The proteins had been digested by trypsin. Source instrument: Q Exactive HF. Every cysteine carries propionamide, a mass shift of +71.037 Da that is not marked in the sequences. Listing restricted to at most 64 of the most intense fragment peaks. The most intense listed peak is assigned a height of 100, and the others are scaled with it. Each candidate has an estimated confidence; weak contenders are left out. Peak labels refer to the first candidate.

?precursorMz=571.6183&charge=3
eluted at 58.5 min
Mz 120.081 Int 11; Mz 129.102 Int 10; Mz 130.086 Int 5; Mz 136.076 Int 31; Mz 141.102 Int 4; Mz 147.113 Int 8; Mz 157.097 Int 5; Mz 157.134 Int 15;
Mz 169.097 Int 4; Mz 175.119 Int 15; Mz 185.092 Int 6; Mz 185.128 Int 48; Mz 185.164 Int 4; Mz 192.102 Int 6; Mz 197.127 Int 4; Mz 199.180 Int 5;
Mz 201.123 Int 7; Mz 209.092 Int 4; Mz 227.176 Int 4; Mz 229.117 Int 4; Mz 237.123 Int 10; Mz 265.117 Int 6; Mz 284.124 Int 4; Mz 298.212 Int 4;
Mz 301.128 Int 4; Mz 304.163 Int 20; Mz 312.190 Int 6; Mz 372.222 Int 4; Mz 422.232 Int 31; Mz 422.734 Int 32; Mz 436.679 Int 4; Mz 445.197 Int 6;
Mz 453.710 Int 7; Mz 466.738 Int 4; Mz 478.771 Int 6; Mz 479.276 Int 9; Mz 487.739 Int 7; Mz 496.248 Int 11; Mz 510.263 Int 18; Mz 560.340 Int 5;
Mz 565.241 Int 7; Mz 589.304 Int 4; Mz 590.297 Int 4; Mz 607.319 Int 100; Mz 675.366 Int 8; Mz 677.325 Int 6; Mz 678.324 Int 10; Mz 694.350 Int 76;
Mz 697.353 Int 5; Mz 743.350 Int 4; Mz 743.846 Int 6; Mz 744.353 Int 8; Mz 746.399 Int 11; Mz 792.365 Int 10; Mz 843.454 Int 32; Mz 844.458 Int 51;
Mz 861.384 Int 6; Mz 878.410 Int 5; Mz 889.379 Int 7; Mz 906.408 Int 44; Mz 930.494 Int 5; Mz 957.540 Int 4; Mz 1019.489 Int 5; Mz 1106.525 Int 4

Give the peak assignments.
- Imm-F, 120.08
- Imm-Y, 136.08
- int SP-CO, 157.10
- y1, 175.12
- int SP, 185.09
- int IS, 201.12
- a2, 237.12
- b2, 265.12
- int YH, 301.13
- y5++, 304.16
- b7-NH3++, 445.20
- b7++, 453.71
- y4, 510.26
- b4, 565.24
- y5-H2O, 589.30
- y5-NH3, 590.30
- y5, 607.32
- y6-NH3, 677.33
- b5, 678.32
- y6, 694.35
- b6, 792.37
- a7, 878.41
- b7-NH3, 889.38
- b7, 906.41
- b8, 1019.49
- b9, 1106.53

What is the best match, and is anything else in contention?
YTYHINNISPSFTR
Estimated probability: 0.99

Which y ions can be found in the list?
y1, y4, y5 and y6.

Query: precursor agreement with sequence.
Theoretical m/z 571.6179; mass error +0.7 ppm.

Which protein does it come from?
NADH-ubiquinone oxidoreductase chain 4 (MT-ND4, P03910), residues 419 to 432 (other genes whose proteins hold it: 1).